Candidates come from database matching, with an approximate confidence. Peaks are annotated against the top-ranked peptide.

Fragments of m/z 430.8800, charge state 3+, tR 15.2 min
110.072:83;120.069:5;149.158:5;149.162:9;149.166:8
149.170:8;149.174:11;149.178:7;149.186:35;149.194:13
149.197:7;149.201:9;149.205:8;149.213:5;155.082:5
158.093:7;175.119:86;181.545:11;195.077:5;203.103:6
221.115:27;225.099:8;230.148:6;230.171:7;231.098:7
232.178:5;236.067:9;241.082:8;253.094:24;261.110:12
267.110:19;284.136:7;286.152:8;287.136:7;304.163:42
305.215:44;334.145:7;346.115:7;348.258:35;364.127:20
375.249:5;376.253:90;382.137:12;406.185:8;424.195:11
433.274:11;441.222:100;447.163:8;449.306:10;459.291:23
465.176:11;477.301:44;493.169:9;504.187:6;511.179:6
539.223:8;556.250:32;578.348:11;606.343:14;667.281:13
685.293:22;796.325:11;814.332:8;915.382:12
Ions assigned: 175.12 y1+ +R; 304.16 y2+ +E; 441.22 y3+ +H; 221.12 y3++; 556.25 y4+ +D; 685.29 y5+ +E; 814.33 y6+ +E; 915.38 y7+ +T; 376.25 b1+ +[+304.2071]-A; 477.30 b2+ +T; 606.34 b3+ +E; 158.09 y1-NH3+; 286.15 y2-H2O+; 287.14 y2-NH3+; 424.20 y3-NH3+; 539.22 y4-NH3+; 667.28 y5-H2O+; 334.15 y5-H2O++; 796.33 y6-H2O+; 459.29 b2-H2O+; 348.26 a1+; 449.31 a2+; 578.35 a3+; 203.10 internal TE-CO; 225.10 internal DH-CO; 231.10 internal TE; 253.09 internal DH; 267.11 internal HE; 364.13 internal EDH-H2O; 382.14 internal EDH; 511.18 internal EEDH; 110.07 immonium H; 305.22 tag ion
Proposed sequence: [+304.2071]-ATEEDHER (confidence 0.99)
Modified residues: a TMTpro tag on the N-terminus
Calculated monoisotopic mass: 1289.6172 Da
Mass error: +0.7 ppm
Share of listed intensity explained: 76%
Bonds covered: 7 of 7
Source protein: ELKS/Rab6-interacting/CAST family member 1 (Erc1, Q99MI1)
Stretches of unproven order: none

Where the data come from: Sample organism: Mus musculus. Sample details: strain: Ts65Dn x B6C3F1 offspring; material: cerebral cortex synaptic fraction; extract: Triton-insoluble synaptic fraction. Proteins were cut into peptides with trypsin. Mass spectrometer used: Orbitrap Fusion.